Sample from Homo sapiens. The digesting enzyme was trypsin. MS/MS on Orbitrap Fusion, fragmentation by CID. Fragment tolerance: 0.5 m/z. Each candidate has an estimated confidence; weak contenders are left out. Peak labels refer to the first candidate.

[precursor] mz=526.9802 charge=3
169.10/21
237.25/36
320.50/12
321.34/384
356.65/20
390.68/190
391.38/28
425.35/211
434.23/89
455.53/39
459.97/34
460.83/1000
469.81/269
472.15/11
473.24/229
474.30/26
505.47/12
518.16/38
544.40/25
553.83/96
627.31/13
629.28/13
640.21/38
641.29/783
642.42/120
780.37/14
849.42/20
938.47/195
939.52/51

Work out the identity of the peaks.
y2 +PK[+229.1629] = 473.24, y2^2+ = 237.25, y3 +A = 544.40, y4 +P = 641.29, y4^2+ = 321.34, y5^2+ +A = 356.65, b5 = 780.37, b5^2+ = 390.68, b6^2+ +S = 434.23, b7 +A = 938.47, b7^2+ = 469.81, b8^2+ +P = 518.16, b9^2+ +A = 553.83, y6-H2O^2+ = 391.38, b6-H2O^2+ = 425.35, b7-H2O^2+ = 460.83, y2 M+1 = 474.30, y4 M+1 = 642.42, b7 M+1 = 939.52

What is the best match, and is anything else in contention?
{"[+229.1629]-PDPAK[+42.0106]SAPAPK[+229.1629]": "confident"}

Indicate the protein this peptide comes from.
Histone H2B type 1-H (H2BC9, Q93079), residues 2 to 12; number of other genes with the same peptide: 2.

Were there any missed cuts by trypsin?
Missed cleavages: none.

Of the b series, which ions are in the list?
b5, b6, b7, b8 and b9.

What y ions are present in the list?
y2, y3, y4 and y5.